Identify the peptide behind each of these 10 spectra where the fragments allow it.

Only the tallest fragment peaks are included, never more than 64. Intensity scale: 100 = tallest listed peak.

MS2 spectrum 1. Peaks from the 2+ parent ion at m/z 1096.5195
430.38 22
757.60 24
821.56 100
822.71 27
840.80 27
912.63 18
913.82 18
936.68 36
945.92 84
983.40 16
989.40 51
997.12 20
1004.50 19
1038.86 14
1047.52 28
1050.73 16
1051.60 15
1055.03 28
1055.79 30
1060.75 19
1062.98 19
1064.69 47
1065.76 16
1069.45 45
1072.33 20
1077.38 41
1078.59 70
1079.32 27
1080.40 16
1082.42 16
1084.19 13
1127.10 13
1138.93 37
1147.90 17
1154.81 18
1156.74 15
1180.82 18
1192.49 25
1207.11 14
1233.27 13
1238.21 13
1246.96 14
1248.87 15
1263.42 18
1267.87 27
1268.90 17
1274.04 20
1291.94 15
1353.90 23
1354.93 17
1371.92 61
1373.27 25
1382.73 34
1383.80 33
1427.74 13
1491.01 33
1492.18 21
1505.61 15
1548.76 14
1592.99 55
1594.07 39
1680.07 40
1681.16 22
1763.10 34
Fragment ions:
* 821.56 = y7
* 945.92 = y16++
* 1371.92 = b12
* 1592.99 = y13
* 989.40 = y17++
* 1680.07 = y14
* 1594.07 = y13 13C
* 936.68 = y8
* 1763.10 = b15
* 1382.73 = y11
* 1383.80 = y11 13C
* 822.71 = y7 13C
* 840.80 = y14++
* 1267.87 = y10
* 1353.90 = b12-H2O
* 430.38 = y4
* 1681.16 = y14 13C
* 1154.81 = y9
* 1268.90 = y10 13C
* 1354.93 = b12-H2O 13C
* 1038.86 = b10
Ranking:
1. QSSPLSPLDLW(+31.99)DPFM(+15.99)PASR: 90%
Chemical formula: C97H146N24O32S
Calculated mass: 2191.0256 Da
Precursor mass error: -0.5 ppm
Cleavages seen: 10 of 18
Species: Selaginella moellendorffii
Observed mass: 2191.024 Da
Order not shown by the fragments: Q1-S2, P4-L5, P7-L8, P13-M15, P16-R19

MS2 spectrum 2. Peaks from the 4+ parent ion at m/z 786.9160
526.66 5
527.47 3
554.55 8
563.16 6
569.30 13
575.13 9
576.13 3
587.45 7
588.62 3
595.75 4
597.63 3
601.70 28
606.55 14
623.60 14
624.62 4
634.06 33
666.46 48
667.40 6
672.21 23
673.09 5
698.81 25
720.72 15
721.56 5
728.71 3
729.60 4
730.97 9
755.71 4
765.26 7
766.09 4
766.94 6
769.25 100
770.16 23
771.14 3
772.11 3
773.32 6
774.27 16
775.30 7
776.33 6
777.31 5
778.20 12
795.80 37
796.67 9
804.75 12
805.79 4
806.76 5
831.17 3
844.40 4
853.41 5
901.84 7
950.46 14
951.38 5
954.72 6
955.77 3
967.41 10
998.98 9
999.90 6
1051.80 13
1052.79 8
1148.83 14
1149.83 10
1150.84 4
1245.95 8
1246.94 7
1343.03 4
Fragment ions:
* 769.25 = y15++
* 666.46 = b18+++
* 795.80 = b14-H2O++ or b14-NH3++
* 634.06 = b17+++
* 601.70 = b16+++
* 672.21 = y13++
* 720.72 = y14++
* 606.55 = b10++
* 623.60 = y12++
* 950.46 = b17++
* 1148.83 = y11
* 1051.80 = y10
* 569.30 = b15+++
* 804.75 = b14++
* 967.41 = y19++
* 1149.83 = y11 13C
* 998.98 = b18++
* 575.13 = y11++
* 730.97 = b20+++
* 1052.79 = y10 13C
* 954.72 = y9
* 955.77 = y9 13C
Ranking:
1. RRPNFDRPGDTPPTPPPPPPPEPLSGQVK as its M+1 isotope: 50%
2. RRPN(+0.98)FDRPGDTPPTPPPPPPPEPLSGQVK: 35%
The extra dalton could be deamidation or an isotope peak.
Species: Selaginella moellendorffii
Observed mass: 3143.635 Da (M+1 peak)

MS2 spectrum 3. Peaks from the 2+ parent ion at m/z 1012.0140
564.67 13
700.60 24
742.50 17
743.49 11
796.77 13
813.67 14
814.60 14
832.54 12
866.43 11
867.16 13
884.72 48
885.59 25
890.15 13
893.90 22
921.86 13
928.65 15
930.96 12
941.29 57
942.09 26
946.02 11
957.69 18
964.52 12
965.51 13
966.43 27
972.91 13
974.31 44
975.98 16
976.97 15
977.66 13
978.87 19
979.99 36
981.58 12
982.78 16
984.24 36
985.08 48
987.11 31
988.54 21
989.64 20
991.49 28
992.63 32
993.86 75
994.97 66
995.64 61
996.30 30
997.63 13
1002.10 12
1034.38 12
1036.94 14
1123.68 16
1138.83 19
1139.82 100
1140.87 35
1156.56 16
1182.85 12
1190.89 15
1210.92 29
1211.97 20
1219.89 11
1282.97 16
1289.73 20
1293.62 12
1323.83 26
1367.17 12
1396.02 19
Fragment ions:
* 1139.82 = y11
* 941.29 = y20++
* 884.72 = b11
* 1140.87 = y11 13C
* 1210.92 = y12
* 1323.83 = b16
* 885.59 = b11 13C
* 700.60 = y6
* 1211.97 = y12 13C
* 1396.02 = y15
* 742.50 = b9
* 813.67 = b10
* 981.58 = b12
Ranking:
1. AAPVAM(+15.99)AGGAAPAEAAPVVEEK: 35%
2. anything else: 65%
Observed mass: 2022.013 Da

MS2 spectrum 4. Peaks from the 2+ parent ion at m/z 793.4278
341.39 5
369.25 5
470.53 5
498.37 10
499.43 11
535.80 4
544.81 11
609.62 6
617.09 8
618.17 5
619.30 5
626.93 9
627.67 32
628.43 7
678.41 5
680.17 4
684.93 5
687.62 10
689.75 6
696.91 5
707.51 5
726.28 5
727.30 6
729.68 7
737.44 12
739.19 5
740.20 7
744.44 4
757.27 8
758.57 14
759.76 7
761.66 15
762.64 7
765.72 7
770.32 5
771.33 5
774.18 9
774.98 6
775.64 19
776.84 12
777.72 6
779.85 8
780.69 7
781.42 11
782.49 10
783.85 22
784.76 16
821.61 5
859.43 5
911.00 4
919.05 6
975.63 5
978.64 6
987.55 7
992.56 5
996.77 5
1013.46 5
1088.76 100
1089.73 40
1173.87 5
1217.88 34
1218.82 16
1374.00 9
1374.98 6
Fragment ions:
* 1088.76 = y11
* 1089.73 = y11 13C
* 1217.88 = y12
* 1218.82 = y12 13C
* 761.66 = y8
* 544.81 = y11++
* 498.37 = b5
* 687.62 = y14++
* 1374.00 = y14
* 762.64 = y8 13C
* 1374.98 = y14 13C
* 609.62 = y12++
* 470.53 = a5
* 341.39 = a4
* 369.25 = b4
Ranking:
1. IVGVEPTESNVLSGGK: 25%
2. anything else: 75%
Observed mass: 1584.841 Da

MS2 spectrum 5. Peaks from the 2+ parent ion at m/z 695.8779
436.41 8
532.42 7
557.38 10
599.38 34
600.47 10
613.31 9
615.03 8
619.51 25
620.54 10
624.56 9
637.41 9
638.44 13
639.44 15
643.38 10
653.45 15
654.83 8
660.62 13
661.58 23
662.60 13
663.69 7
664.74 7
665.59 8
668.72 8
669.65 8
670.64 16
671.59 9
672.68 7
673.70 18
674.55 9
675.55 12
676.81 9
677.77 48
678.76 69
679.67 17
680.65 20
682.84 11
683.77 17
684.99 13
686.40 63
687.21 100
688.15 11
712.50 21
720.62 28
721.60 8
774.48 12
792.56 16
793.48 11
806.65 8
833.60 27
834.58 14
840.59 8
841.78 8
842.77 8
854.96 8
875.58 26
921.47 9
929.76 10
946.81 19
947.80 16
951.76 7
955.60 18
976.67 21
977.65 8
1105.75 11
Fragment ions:
* 686.40 = p-H2O++
* 720.62 = y6
* 833.60 = y7
* 619.51 = y5
* 946.81 = y8
* 670.64 = b6
* 834.58 = y7 13C
* 557.38 = b5
* 620.54 = y5 13C
* 671.59 = b6 13C
* 840.59 = b8-H2O
* 721.60 = y6 13C
* 532.42 = y4
Ranking:
1. VMNVLITSIEDR as its M+1 isotope: 50%
2. anything else: 50%
Observed mass: 1389.741 Da (M+1 peak)

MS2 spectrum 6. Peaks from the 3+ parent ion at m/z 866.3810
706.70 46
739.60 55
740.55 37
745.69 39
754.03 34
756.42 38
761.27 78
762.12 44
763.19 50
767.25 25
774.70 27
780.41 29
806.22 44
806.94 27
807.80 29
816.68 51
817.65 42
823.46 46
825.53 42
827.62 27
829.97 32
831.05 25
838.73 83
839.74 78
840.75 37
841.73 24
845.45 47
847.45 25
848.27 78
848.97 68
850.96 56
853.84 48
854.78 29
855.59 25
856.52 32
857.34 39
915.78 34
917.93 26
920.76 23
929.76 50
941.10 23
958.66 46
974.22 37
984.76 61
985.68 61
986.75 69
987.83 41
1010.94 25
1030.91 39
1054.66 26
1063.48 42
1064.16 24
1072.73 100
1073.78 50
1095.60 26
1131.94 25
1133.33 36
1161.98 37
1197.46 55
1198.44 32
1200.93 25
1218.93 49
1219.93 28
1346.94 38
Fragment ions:
* 1072.73 = y10
* 838.73 = y8
* 985.68 = y9
* 1197.46 = b22++
* 739.60 = y7
* 929.76 = b17++
* 763.19 = b14++
* 1073.78 = y10 13C
* 706.70 = b13++
* 1133.33 = b20++
* 1054.66 = y10-H2O
* 1010.94 = b18++
* 920.76 = b17-H2O++
Ranking:
1. SSDKDADEDDGYLISFVYDEGAGK as its M+1 isotope: 90%
Chemical formula: C111H162N26O46
Calculated mass: 2595.1137 Da
Cleavages seen: 8 of 23
Species: Selaginella moellendorffii
Observed mass: 2596.121 Da (M+1 peak)
Order not shown by the fragments: S1-L13, D19-E20, G21-A22, G23-K24

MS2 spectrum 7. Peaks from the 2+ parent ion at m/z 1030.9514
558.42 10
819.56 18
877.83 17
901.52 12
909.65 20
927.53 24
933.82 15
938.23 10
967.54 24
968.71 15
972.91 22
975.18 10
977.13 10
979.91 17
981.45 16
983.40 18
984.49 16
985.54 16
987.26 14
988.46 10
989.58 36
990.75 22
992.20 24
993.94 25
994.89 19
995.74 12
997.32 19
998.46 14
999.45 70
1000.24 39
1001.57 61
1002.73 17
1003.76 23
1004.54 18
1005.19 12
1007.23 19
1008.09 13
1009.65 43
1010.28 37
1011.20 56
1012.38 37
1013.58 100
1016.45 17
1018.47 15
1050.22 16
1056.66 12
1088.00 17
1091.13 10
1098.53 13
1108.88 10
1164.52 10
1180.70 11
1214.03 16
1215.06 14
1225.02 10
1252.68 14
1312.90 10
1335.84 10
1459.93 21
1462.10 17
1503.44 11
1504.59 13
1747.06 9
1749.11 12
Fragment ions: no ion series assigned
Ranking: none found
Observed mass: 2059.888 Da

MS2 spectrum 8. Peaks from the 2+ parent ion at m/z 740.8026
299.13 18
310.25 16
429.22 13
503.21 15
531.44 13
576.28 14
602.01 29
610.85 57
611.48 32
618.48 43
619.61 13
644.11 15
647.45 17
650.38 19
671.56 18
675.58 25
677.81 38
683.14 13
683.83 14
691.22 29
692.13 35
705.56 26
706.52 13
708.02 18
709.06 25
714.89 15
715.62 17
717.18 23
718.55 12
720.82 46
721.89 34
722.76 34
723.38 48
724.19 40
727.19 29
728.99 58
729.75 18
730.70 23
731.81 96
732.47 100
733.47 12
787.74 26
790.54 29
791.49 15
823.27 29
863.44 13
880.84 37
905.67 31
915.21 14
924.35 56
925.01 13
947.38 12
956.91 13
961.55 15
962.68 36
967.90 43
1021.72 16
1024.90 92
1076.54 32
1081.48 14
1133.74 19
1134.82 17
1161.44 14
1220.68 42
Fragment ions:
* 731.81 = p-H2O++
* 610.85 = y12++
* 618.48 = y5
* 1220.68 = y12
* 962.68 = y9
* 1076.54 = y10
* 905.67 = y8
* 790.54 = y7
* 675.58 = y13++
* 1133.74 = y11
* 1134.82 = y11 13C
* 791.49 = y7 13C
* 1161.44 = b12-NH3
* 576.28 = b6
* 863.44 = b9
* 619.61 = y5 13C
* 531.44 = y4
* 733.47 = y6
Ranking:
1. MESGNGN(+0.98)GDSEVQR: 90%
2. MESGN(+0.98)GNGDSEVQR: 10%
The site of the modification is ambiguous.
Chemical formula: C55H89N19O27S
Calculated mass: 1479.5896 Da
Precursor mass error: +0.7 ppm
Cleavages seen: 10 of 13
Observed mass: 1479.591 Da
Order not shown by the fragments: E11-R14

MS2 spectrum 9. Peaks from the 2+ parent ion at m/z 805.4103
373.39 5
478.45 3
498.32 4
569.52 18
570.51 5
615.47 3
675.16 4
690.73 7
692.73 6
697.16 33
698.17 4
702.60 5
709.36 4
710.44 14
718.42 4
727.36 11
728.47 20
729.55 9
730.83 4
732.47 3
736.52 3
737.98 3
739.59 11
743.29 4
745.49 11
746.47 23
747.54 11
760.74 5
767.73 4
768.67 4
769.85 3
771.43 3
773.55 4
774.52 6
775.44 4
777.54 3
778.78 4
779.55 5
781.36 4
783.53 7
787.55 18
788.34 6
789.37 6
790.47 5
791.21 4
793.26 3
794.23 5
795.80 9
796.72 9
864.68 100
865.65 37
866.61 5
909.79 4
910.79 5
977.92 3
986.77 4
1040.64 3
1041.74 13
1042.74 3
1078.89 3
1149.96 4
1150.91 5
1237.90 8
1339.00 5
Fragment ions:
* 864.68 = y8
* 865.65 = y8 13C
* 746.47 = b7
* 728.47 = b7-H2O
* 569.52 = y5
* 1041.74 = b10
* 747.54 = b7 13C
* 729.55 = b7-H2O 13C
* 570.51 = y5 13C
* 373.39 = y3
* 767.73 = y7
* 615.47 = b6-H2O
* 1042.74 = b10 13C
Ranking:
1. TETEN(+0.98)GLPPTPVTPR: 95%
Chemical formula: C69H112N18O26
Calculated mass: 1608.7995 Da
Precursor mass error: +4.1 ppm
Cleavages seen: 4 of 14
Observed mass: 1608.806 Da
Order not shown by the fragments: T1-L7, P9-T10, P11-V12, T13-R15

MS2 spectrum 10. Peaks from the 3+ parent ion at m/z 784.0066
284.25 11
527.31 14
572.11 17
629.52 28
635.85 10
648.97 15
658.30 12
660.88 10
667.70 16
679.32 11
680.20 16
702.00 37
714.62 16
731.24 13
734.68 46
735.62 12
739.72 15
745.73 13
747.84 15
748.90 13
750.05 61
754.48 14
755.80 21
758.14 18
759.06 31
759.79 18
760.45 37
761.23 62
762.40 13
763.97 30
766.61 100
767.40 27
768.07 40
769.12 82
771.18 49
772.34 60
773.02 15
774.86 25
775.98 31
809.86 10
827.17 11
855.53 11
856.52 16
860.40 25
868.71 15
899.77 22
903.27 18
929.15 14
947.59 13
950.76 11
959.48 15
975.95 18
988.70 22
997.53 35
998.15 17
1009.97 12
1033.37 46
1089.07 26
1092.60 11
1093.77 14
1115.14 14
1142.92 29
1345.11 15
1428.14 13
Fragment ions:
* 734.68 = y18+++
* 1033.37 = y17++
* 997.53 = y16++
* 629.52 = y10++
* 959.48 = b16++ or b8-H2O
* 929.15 = y15++
* 731.24 = y6
* 1092.60 = b9 or y18-H2O++
* 855.53 = y14-H2O++
* 809.86 = b13++
Ranking:
1. FHAHEEPEDDHHHLADQER as its M+1 isotope: 70%
2. anything else: 30%
Observed mass: 2348.998 Da (M+1 peak)

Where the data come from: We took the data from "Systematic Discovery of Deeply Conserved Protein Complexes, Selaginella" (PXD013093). Origin (species): Selaginella moellendorffii. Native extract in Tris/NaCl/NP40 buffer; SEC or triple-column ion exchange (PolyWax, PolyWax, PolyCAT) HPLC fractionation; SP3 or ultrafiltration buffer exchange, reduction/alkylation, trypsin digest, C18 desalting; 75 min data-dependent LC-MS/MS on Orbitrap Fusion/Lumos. The protein sample was treated with trypsin for digestion. Acquired on Orbitrap Fusion Lumos. Fragment masses are of low resolution, good to about 0.5 m/z.